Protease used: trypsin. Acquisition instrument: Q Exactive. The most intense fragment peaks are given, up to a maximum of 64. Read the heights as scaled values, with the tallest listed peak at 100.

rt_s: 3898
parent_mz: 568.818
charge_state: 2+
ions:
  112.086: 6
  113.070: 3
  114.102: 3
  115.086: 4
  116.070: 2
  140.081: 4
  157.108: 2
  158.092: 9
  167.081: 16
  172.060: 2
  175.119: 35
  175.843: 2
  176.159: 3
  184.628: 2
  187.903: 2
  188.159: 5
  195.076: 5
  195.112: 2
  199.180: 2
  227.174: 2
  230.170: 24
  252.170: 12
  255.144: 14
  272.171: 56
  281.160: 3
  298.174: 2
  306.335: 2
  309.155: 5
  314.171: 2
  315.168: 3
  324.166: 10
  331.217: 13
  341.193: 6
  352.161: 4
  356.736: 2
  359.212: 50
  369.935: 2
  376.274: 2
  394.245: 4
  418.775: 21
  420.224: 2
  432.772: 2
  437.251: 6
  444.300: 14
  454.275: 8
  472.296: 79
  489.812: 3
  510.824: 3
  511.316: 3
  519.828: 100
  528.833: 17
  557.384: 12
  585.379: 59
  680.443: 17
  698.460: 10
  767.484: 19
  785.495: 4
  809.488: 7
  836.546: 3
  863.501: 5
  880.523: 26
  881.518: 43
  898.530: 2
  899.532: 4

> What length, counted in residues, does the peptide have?
Length: 7 residues.

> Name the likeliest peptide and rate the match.
[+229.1629]-ELILS[+79.9663]PR [99%]

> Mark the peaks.
- 112.086: imm(R-NH3)
- 157.108: y1-H2O+
- 158.092: y1-NH3+
- 175.119: y1+
- 199.180: internal LI-CO
- 227.174: internal LI
- 230.170: tag ion
- 255.144: y2-NH3+
- 272.171: y2+
- 324.166: y5-H2O++
- 331.217: a1+
- 341.193: y3-H3PO4+
- 359.212: b1+
- 444.300: a2+
- 454.275: y4-H3PO4+
- 472.296: b2+
- 519.828: precursor-H3PO4++
- 557.384: a3+
- 585.379: b3+
- 698.460: b4+
- 767.484: b5-H3PO4+

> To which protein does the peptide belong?
Stathmin (STMN1, P16949), residues 21 to 27.

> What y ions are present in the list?
y1 and y2.

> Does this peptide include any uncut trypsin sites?
No missed sites.

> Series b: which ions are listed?
b1, b2, b3 and b4.